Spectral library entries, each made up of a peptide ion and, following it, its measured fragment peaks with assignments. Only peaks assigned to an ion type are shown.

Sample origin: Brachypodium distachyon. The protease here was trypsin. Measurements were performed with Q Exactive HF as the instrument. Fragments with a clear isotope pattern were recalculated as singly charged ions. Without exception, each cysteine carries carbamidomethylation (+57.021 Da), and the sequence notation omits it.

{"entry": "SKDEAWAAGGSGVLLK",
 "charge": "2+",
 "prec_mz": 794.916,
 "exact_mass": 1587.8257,
 "moz": [129.102, 872.518, 1058.597, 801.482, 730.449, 1588.829, 147.113, 531.241, 216.135, 1129.630, 331.162, 130.086, 373.281, 1373.702, 260.198, 717.320, 159.092, 316.115, 689.325, 242.187, 513.232, 788.356, 859.386, 1258.661, 313.152, 245.077, 529.368, 502.196, 198.122],
 "rel": [100, 68, 44, 41, 39, 30, 26, 20, 18, 17, 16, 16, 16, 15, 14, 14, 13, 12, 10, 10, 8, 8, 7, 6, 5, 5, 4, 3, 3],
 "ion": ["y1-H2O", "y10", "y11", "y9", "y8", "prec", "y1", "b5", "b2", "y12", "b3", "y1-NH3", "y3", "y14", "y2", "b6", "imm(W)", "int DEA", "a6", "y2-H2O", "b5-H2O", "b7", "b8", "y13", "b3-H2O", "int DE", "y5", "int DEAW", "b2-H2O"]}
Estimated confidence: 0.90

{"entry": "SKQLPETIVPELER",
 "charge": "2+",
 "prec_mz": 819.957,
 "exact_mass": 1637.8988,
 "moz": [1182.638, 457.278, 344.193, 643.343, 175.119, 216.134, 1295.728, 742.403, 326.184, 956.539, 855.488, 340.187, 199.108, 429.284, 198.123, 440.251, 339.204],
 "rel": [100, 28, 18, 15, 15, 15, 9, 8, 8, 6, 6, 5, 4, 4, 4, 3, 3],
 "ion": ["y10", "b4", "b3", "y5", "y1", "b2", "y11", "y6", "b3-H2O", "y8", "y7", "int LPE", "b2-NH3", "a4", "b2-H2O", "b4-NH3", "int QLP"]}
Estimated confidence: 0.99

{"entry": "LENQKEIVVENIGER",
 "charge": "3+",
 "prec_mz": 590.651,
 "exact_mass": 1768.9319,
 "moz": [717.353, 816.420, 588.310, 361.183, 175.119, 855.456, 215.139, 228.135, 742.370, 243.134, 915.486, 474.267, 211.108, 201.123, 724.362, 700.329, 485.233, 699.342, 613.332, 200.140, 571.284, 229.118, 371.690, 158.093, 243.109, 143.117, 171.113, 799.399, 357.174, 698.388],
 "rel": [100, 93, 64, 57, 42, 39, 36, 36, 31, 25, 22, 20, 12, 11, 11, 10, 9, 8, 8, 8, 7, 7, 6, 6, 6, 6, 5, 5, 5, 5],
 "ion": ["y6", "y7", "y5", "y3", "y1", "b7", "a2", "int NI", "b6", "b2", "y8", "y4", "int VE-H2O", "int VE-CO", "b6-H2O", "y6-NH3", "b4", "y6-H2O", "b5", "int NI-CO", "y5-NH3", "int VE", "b6++", "y1-NH3", "int NQ", "int IG-CO", "int IG", "y7-NH3", "b3", "y12-H2O++"]}
Estimated confidence: 0.99

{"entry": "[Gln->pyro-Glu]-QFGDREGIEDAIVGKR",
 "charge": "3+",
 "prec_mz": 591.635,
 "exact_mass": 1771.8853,
 "moz": [459.303, 360.236, 773.320, 572.388, 1130.466, 175.119, 1201.502, 886.402, 643.423, 120.081, 758.447, 231.114, 322.218, 112.088],
 "rel": [100, 52, 40, 39, 37, 33, 27, 26, 23, 18, 17, 10, 6, 5],
 "ion": ["y4", "y3", "b7", "y5", "b10", "y1", "b11", "b8", "y6", "imm(F)", "y7", "a2", "y6++", "imm(R-NH3)"]}
Estimated confidence: 0.99